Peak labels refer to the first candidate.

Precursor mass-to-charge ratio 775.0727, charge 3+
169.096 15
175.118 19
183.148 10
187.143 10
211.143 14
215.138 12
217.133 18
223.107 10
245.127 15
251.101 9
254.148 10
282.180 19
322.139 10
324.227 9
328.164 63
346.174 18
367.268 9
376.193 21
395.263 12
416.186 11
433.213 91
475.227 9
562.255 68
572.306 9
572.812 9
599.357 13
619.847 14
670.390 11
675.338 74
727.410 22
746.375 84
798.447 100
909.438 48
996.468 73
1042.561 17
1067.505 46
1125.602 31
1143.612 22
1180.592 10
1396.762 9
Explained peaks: 175.118: y1, 376.193: y4, 433.213: y5, 562.255: y6, 675.338: y7, 746.375: y8, 909.438: y9, 996.468: y10, 1067.505: y11, 1180.592: y12, 169.096: b2, 282.180: b3, 395.263: b4, 599.357: b6, 670.390: b7, 727.410: b8, 798.447: b9, 1042.561: b11, 1143.612: b12, 416.186: y5-NH3, 1125.602: b12-H2O, 1396.762: b15-H2O, 367.268: a4, 183.148: internal PL-CO, 187.143: internal TL-CO, 211.143: internal PL, 215.138: internal TL, 217.133: internal PF-CO, 223.107: internal SY-CO, 245.127: internal PF, 251.101: internal SY, 322.139: internal ASY, 324.227: internal PLI, 328.164: internal PFT-H2O, 346.174: internal PFT
Interpretation: APLIGFAGAPFTLASYAIEGGGSR
Probability correct: 0.99
Calculated mass: 2322.2008 Da; Backbone bonds with an ion: 18 of 23; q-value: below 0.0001; Stretches of unproven order: A1-P2, G5-F6, P10-F11, G21-S23

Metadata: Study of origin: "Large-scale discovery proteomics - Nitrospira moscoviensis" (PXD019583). Sample source (organism): Nitrospira moscoviensis. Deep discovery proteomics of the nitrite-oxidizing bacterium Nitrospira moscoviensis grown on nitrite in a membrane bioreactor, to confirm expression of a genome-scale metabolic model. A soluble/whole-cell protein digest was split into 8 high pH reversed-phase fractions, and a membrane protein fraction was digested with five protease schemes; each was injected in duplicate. The sample: run type: fraction series; strain: M-1; genome: NZ_CP011801.1; material: cells; medium: NOB mineral salts medium with nitrite; setting: membrane bioreactor, steady state; extract: soluble protein fraction, high pH reversed-phase fractionated; fraction: high pH fraction 8. Digest: trypsin. The peptides were measured on Q Exactive.